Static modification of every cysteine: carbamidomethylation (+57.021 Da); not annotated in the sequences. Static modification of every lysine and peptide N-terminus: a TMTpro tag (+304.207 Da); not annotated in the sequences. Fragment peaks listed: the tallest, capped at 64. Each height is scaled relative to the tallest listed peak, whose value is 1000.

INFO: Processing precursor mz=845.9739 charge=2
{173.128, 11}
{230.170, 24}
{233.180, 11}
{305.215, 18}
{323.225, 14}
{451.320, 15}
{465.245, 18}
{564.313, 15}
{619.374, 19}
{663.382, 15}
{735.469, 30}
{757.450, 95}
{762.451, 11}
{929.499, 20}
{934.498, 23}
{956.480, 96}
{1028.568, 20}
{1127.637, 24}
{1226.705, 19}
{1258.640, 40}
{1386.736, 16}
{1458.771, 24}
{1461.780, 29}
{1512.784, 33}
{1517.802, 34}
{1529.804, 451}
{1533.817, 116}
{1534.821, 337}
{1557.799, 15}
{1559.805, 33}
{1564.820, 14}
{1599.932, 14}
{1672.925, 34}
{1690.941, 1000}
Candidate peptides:
#1 CVVVGDGAVGK and a sodium ion in place of a proton (+21.982 Da), position not fixed by the fragments	0.40
Assigned peaks: 305.215 = whole tag; 451.320 = y1; 465.245 = b1; 564.313 = b2; 663.382 = b3; 735.469 = y5; 762.451 = b4; 929.499 = y7; 956.480 = b6; 1028.568 = y8; 1127.637 = y9; 1226.705 = y10; 1690.941 = precursor

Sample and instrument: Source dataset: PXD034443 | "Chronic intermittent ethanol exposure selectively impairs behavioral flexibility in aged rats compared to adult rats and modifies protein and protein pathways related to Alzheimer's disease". The sample is from Rattus norvegicus. Conditions of this sample: material: hippocampus; time: young adult (8 weeks old at start); tmt mix: ethanol gavage and water gavage rats; fraction: 5. The peptides result from digestion with trypsin. The mass spectrometer was Q Exactive HF.